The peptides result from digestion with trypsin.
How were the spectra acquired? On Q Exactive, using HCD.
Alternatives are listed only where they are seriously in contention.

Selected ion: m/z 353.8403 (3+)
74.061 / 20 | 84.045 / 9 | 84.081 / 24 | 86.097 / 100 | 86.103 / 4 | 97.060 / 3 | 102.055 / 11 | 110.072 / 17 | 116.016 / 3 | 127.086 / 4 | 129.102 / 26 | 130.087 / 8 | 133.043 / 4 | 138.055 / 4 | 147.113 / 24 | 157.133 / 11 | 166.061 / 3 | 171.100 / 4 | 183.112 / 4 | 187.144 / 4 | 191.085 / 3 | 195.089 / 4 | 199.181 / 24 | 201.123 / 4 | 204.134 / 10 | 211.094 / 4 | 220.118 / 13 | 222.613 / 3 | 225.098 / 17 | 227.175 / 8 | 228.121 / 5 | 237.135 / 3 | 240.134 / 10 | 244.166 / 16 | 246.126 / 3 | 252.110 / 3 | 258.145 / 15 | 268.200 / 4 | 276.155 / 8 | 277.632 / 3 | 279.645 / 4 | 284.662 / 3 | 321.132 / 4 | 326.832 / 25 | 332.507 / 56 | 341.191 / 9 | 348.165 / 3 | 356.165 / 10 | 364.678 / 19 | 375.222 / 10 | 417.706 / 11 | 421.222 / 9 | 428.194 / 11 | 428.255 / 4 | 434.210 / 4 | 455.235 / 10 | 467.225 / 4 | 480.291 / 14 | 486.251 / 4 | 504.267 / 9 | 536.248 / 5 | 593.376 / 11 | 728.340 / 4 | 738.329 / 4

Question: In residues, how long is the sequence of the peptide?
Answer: Residue count: 9.

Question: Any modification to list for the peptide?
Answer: The answer is yes: oxidation on M1 and carbamidomethylation on C4.

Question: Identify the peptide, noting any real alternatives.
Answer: M[Oxidation]AIC[Carbamidomethyl]INHGK (confidence 99%)

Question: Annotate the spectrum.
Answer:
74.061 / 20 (y1++) | 84.045 / 9 (?) | 84.081 / 24 (K-NH3 immonium) | 86.097 / 100 (L/I immonium) | 86.103 / 4 (?) | 97.060 / 3 (?) | 102.055 / 11 (?) | 110.072 / 17 (H immonium) | 116.016 / 3 (?) | 127.086 / 4 (?) | 129.102 / 26 (y1-H2O) | 130.087 / 8 (y1-NH3) | 133.043 / 4 (C(cam) immonium) | 138.055 / 4 (?) | 147.113 / 24 (y1) | 157.133 / 11 (?) | 166.061 / 3 (?) | 171.100 / 4 (y3++) | 183.112 / 4 (?) | 187.144 / 4 (?) | 191.085 / 3 (a2) | 195.089 / 4 (?) | 199.181 / 24 (?) | 201.123 / 4 (?) | 204.134 / 10 (y2) | 211.094 / 4 (?) | 220.118 / 13 (?) | 222.613 / 3 (?) | 225.098 / 17 (?) | 227.175 / 8 (?) | 228.121 / 5 (y4++) | 237.135 / 3 (?) | 240.134 / 10 (?) | 244.166 / 16 (?) | 246.126 / 3 (?) | 252.110 / 3 (?) | 258.145 / 15 (?) | 268.200 / 4 (?) | 276.155 / 8 (y5-NH3++) | 277.632 / 3 (?) | 279.645 / 4 (?) | 284.662 / 3 (y5++) | 321.132 / 4 (?) | 326.832 / 25 (?) | 332.507 / 56 (prec-CH4SO+++) | 341.191 / 9 (y3) | 348.165 / 3 (prec-NH3+++) | 356.165 / 10 (y6-NH3++) | 364.678 / 19 (y6++) | 375.222 / 10 (?) | 417.706 / 11 (?) | 421.222 / 9 (y7++) | 428.194 / 11 (b4-CH4SO) | 428.255 / 4 (?) | 434.210 / 4 (?) | 455.235 / 10 (y4) | 467.225 / 4 (?) | 480.291 / 14 (?) | 486.251 / 4 (?) | 504.267 / 9 (?) | 536.248 / 5 (?) | 593.376 / 11 (?) | 728.340 / 4 (y6) | 738.329 / 4 (?)

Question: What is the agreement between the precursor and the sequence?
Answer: The error is -1.0 ppm, given a calculated m/z of 353.8407.

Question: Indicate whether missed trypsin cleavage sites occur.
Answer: Zero.

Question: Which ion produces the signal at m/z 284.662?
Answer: The peak at m/z 284.662 is y5++: the last 5 residues (INHGK), charge 2+.

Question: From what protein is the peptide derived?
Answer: Uncharacterized protein (PSYICH_LOCUS1980, A0A9P0G516), residues 62 to 70.